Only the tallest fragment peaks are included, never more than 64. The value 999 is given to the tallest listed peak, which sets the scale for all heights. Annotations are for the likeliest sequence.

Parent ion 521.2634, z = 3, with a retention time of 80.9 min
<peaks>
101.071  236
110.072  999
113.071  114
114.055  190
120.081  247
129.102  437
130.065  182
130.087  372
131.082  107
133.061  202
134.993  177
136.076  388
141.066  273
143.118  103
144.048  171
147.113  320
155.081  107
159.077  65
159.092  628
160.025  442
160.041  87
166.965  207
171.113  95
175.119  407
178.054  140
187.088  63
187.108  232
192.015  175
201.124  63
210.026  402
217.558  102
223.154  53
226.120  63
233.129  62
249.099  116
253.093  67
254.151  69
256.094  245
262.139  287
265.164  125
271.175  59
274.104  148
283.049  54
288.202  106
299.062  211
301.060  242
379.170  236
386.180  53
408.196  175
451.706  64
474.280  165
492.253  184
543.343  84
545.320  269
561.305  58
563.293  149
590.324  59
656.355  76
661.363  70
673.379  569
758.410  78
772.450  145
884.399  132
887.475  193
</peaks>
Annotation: 147.11 [y1 +K]; 262.14 [y2 +D]; 561.31 [y4 +WL]; 114.06 [b1 +(ac)-A]; 379.17 [b3 +QH]; 492.25 [b4 +L]; 563.29 [b5 +A]; 408.20 [b7 2+ +HD]; 451.71 [b8 2+ +S]; 129.10 [y1-H2O]; 130.09 [y1-NH3]; 884.40 [b8-H2O]; 101.07 [imm. Q]; 110.07 [imm. H]; 159.09 [imm. W]
Top hit: (ac)-AQHLAHDSVWLDK (99%)
Mods: acetylation on the N-terminus
Formula: C70H104N20O21
Theoretical neutral mass: 1560.7685 Da
Mass error: -0.1 ppm
Explained intensity: 36%
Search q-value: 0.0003
Protein match: Elongation factor 1 beta/delta chain, putative (8038199, B7QA72)
Protein positions: 2-14
Measured neutral mass: 1560.768 Da
Order not fixed by the main ion series: Q2-H3, H6-D7, W10-L11

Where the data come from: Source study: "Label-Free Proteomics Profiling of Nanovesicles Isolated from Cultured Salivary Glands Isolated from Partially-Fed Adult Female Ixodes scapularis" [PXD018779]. Organism of origin: Ixodes scapularis. Recorded for this sample: material: salivary gland extracellular vesicles; time: partially fed adult female, 24 hours ex vivo culture; medium: L15C300 vesicle-free medium; extract: sucrose gradient vesicle fraction. The protease used was trypsin. The instrument was Q Exactive HF.